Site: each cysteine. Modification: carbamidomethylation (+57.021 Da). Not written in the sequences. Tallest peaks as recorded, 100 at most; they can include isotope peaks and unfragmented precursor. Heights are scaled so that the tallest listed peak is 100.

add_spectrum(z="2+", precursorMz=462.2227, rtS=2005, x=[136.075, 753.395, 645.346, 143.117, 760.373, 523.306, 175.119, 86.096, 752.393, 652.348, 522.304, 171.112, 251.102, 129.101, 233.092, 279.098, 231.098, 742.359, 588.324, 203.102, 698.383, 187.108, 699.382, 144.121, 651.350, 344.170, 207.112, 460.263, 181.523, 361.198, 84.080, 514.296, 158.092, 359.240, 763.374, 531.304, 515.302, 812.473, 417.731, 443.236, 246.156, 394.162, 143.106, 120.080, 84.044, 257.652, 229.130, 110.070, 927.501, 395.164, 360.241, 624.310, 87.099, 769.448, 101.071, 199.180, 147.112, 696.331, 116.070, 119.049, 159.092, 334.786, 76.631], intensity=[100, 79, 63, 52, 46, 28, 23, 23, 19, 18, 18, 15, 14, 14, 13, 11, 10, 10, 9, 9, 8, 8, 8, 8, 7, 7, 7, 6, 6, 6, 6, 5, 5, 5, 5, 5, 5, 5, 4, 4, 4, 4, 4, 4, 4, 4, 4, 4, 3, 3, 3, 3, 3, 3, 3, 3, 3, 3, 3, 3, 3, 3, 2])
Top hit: YDGGAVWR
How sure: very high
Could also be: none
Modified residues: none
Elemental formula: C42H58N12O12
Calculated monoisotopic mass: 922.4297 Da
Intensity explained: 41%
Bond coverage: 7 of 7
From protein: Endoplasmic reticulum oxidoreductin, putative (TGME49_300380, S8G1J8)
Species: Toxoplasma gondii
Observed mass: 922.431 Da
Order not fixed by the main ion series: none
Fragment ions: 136.08 (Imm-Y); 645.35 (y6); 760.37 (y7); 175.12 (y1); 251.10 (a2); 279.10 (b2); 742.36 (y7-H2O); 588.32 (y5); 344.17 (y2-NH3); 460.26 (y3); 361.20 (y2); 158.09 (y1-NH3); 531.30 (y4); 443.24 (y3-NH3); 159.09 (Imm-W)
Looks chimeric with: AVTEYLAR (2+, m/z 461.75): 171.11 (b2); 246.16 (y2); 359.24 (y3); 522.30 (y4); 651.35 (y5); 752.39 (y6)

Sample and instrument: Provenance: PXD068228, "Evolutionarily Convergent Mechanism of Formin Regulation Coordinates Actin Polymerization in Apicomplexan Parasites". This sample is of Toxoplasma gondii ME49 origin. Bead-bound proteins boiled in reducing buffer, partly separated on 12% Bis-Tris gel, Coomassie-stained, excised, reduced, alkylated, trypsin-digested in gel; 2 h C18 nanoLC on Orbitrap Eclipse, data-dependent HCD MS2. Conditions of this sample: strain: ME49; extract: in-gel tryptic digest. Proteins were subjected to digestion with trypsin. The data come from Orbitrap Eclipse.